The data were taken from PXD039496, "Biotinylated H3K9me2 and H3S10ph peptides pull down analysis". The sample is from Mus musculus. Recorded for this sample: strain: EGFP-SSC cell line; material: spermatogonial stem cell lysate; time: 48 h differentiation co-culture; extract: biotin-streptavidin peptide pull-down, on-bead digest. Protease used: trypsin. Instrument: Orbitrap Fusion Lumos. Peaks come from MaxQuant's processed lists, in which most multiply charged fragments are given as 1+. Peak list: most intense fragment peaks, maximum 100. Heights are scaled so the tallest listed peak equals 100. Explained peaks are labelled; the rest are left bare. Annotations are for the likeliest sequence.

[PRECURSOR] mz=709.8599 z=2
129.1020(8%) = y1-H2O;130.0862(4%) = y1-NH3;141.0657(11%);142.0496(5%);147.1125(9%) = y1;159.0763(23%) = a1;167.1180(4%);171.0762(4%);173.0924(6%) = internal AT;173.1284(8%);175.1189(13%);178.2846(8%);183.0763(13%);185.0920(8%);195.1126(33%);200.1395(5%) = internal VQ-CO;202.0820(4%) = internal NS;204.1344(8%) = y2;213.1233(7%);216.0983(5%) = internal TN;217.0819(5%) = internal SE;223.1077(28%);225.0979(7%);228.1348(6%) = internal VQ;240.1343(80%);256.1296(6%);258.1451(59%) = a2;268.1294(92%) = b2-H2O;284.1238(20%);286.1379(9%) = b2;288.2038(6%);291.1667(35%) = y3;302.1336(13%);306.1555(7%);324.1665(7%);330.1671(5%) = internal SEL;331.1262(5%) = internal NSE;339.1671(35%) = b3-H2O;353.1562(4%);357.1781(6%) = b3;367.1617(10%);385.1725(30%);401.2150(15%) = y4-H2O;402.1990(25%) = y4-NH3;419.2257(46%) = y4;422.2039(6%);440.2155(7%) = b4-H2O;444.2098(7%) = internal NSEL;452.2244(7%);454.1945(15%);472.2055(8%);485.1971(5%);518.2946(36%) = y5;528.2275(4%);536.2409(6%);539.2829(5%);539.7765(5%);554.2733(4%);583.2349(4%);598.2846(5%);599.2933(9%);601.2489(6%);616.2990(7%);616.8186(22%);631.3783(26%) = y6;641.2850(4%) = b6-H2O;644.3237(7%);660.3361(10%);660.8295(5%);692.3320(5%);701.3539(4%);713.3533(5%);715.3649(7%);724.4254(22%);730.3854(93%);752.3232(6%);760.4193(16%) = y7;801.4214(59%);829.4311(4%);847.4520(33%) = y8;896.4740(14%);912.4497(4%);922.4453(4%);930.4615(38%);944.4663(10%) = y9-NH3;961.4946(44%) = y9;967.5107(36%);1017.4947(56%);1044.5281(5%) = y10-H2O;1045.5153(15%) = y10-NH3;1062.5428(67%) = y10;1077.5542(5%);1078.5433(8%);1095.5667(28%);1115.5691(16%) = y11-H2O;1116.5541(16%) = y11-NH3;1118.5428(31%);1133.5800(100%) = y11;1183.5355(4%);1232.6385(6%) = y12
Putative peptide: E[+57.0215]VATNSELVQSGK
Probability: 45%
Alternatives: [+57.0215]-EVATNSELVQSGK (confidence 30%)
Observed mass: 1417.705 Da